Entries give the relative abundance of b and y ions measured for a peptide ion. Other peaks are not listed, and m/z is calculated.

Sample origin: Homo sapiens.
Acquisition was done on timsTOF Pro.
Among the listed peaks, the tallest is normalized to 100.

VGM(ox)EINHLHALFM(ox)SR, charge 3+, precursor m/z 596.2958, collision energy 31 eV
ion at 409.186, 15 y3 | ion at 439.221, 32 y7 2+ | ion at 495.763, 67 y8 2+ | ion at 524.256, 43 b9 2+ | ion at 556.255, 23 y4 | ion at 564.293, 53 y9 2+ | ion at 621.314, 52 y10 2+ | ion at 660.302, 20 b6 | ion at 669.339, 30 y5 | ion at 677.856, 31 y11 2+
ion at 740.376, 32 y6 | ion at 742.377, 100 y12 2+ | ion at 797.361, 33 b7 | ion at 815.895, 37 y13 2+ | ion at 844.406, 53 y14 2+ | ion at 877.435, 28 y7 | ion at 910.445, 23 b8 | ion at 990.519, 21 y8

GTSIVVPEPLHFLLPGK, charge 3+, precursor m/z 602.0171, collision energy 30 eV
ion at 204.134, 61 y2 | ion at 301.187, 100 y3 | ion at 359.193, 38 b4 | ion at 406.245, 46 y7 2+ | ion at 414.271, 7 y4 | ion at 458.261, 31 b5 | ion at 511.313, 36 y9 2+ | ion at 527.355, 24 y5 | ion at 575.835, 46 y10 2+ | ion at 624.361, 88 y11 2+
ion at 673.895, 44 y12 2+ | ion at 674.424, 49 y6 | ion at 723.429, 11 y13 2+ | ion at 811.482, 31 y7 | ion at 1021.619, 24 y9 | ion at 1150.662, 29 y10 | ion at 1247.715, 14 y11

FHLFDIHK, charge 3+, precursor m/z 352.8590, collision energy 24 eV
ion at 284.172, 34 y2 | ion at 285.135, 100 b2 | ion at 397.256, 23 y3 | ion at 398.219, 52 b3 | ion at 512.283, 31 y4 | ion at 659.351, 17 y5 | ion at 660.314, 21 b5 | ion at 772.435, 17 y6

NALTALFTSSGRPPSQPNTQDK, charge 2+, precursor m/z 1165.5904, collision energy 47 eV
ion at 299.171, 100 b3 | ion at 471.256, 49 b5 | ion at 584.340, 50 b6 | ion at 702.342, 66 y6 | ion at 830.400, 13 y7 | ion at 1219.643, 65 b12 | ion at 1628.839, 36 b16